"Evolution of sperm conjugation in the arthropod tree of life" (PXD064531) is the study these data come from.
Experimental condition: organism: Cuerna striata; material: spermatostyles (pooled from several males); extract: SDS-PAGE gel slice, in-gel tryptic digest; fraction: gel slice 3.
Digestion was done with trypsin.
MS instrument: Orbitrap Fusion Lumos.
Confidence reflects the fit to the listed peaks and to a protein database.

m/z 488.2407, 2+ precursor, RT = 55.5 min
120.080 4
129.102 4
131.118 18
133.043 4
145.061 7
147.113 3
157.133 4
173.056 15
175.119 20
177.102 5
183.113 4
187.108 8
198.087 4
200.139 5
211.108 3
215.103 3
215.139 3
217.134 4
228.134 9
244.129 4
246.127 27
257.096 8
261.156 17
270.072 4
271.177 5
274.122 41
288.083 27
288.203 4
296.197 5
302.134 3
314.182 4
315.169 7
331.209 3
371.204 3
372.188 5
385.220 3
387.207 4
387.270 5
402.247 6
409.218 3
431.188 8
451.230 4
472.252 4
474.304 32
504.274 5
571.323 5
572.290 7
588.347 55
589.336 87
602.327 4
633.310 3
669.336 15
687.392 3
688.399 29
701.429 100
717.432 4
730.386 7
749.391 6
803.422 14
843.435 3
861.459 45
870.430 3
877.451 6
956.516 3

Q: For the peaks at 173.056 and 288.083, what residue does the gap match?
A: Gap: 115.027 | Match: aspartate (D) | Residue mass: 115.027

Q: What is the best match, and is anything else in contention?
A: DGDVDSVLR
Probability correct: 0.99
Also possible: none

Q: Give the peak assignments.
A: 175.12 -> y1 +R, 288.20 -> y2 +L, 387.27 -> y3 +V, 474.30 -> y4 +S, 589.34 -> y5 +D, 688.40 -> y6 +V, 803.42 -> y7 +D, 173.06 -> b2 +DG, 288.08 -> b3 +D, 271.18 -> y2-NH3, 571.32 -> y5-H2O, 270.07 -> b3-H2O, 145.06 -> a2, 302.13 -> VDS internal